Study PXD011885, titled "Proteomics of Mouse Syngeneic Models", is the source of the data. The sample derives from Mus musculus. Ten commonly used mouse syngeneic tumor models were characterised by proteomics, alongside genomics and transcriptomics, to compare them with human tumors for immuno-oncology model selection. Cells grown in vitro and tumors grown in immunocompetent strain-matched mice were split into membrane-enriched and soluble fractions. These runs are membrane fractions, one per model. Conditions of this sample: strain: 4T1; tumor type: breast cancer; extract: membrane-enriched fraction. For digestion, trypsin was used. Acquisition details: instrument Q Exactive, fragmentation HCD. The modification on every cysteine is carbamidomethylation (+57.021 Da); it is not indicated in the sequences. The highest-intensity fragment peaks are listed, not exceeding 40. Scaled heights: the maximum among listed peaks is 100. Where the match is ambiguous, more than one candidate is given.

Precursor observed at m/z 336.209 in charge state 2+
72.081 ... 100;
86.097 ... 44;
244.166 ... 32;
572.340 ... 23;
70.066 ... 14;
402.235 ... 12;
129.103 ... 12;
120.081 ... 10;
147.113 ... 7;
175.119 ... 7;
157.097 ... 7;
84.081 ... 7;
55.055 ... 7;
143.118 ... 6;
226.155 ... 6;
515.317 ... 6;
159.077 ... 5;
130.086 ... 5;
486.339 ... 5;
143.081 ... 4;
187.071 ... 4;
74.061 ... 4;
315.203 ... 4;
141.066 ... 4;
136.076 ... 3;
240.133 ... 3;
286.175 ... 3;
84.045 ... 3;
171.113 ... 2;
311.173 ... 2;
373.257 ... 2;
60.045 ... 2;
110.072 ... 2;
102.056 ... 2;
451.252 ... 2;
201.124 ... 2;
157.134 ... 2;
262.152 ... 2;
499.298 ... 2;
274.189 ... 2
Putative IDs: {"VGISAPK": "confident"}
PTMs: none
Molecular formula: C30H54N8O9
Calculated mass: 670.4014 Da
Bonds covered: 6 of 6
Observed mass: 670.403 Da
Order taken from the database: none
What each peak is:
S immonium 60.045
P immonium 70.066
V immonium 72.081
K-NH3 immonium 84.081
L/I immonium 86.097
a2 129.103
y1-NH3 130.086
internal SA-H2O 141.066
internal GI-CO 143.118
y1 147.113
b2 157.097
internal SA 159.077
internal GI 171.113
internal IS 201.124
y2-H2O 226.155
y2 244.166
y3 315.203
y4 402.235
y5 515.317
y6 572.340